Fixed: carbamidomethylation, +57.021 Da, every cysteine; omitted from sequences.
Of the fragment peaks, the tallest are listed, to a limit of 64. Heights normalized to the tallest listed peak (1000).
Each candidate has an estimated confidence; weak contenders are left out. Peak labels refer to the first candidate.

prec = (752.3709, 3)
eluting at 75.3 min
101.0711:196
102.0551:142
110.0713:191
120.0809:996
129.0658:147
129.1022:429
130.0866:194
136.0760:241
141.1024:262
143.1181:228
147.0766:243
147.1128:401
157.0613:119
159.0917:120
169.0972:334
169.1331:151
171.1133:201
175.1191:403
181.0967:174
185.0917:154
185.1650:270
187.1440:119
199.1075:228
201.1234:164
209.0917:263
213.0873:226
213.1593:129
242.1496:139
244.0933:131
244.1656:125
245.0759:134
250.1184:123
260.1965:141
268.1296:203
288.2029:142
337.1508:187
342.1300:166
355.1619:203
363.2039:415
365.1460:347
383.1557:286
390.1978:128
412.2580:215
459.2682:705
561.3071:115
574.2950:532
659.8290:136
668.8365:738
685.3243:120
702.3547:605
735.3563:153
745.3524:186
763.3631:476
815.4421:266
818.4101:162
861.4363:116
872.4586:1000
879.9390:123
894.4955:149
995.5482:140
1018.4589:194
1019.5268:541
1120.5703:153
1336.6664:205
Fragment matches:
872.4586,y8
120.0809,imm F
459.2682,y4
702.3547,y6
1019.5268,y9
574.2950,y5
763.3631,b8
363.2039,internal-PPPA
175.1191,y1
169.0972,internal-PA
383.1557,b4-H2O
815.4421,y7
209.0917,b2-H2O
141.1024,internal-PA-CO
143.1181,internal-GL-CO
199.1075,a2
171.1133,internal-GL
101.0711,imm Q
745.3524,b8-H2O
185.0917,internal-PS
1120.5703,y10
288.2029,y2
102.0551,a1
242.1496,internal-LQ
244.0933,internal-QD
685.3243,y6-NH3
561.3071,internal-PPPAPT
What it could be:
#1 EPSSPPPAPTSSTFGLQDGNLR, probability 0.90
Modifications: none
Calculated monoisotopic mass: 2254.0866 Da
Protein: MICOS complex subunit MIC25 (CHCHD6, Q9BRQ6)
Measured neutral mass: 2254.091 Da

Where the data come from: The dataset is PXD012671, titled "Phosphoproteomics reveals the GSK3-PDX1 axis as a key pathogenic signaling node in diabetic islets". The study's record names Homo sapiens and Mus musculus. Conditions of this sample: material: pancreatic islets. Proteins were subjected to digestion with trypsin. Instrument: Q Exactive; fragmentation: HCD.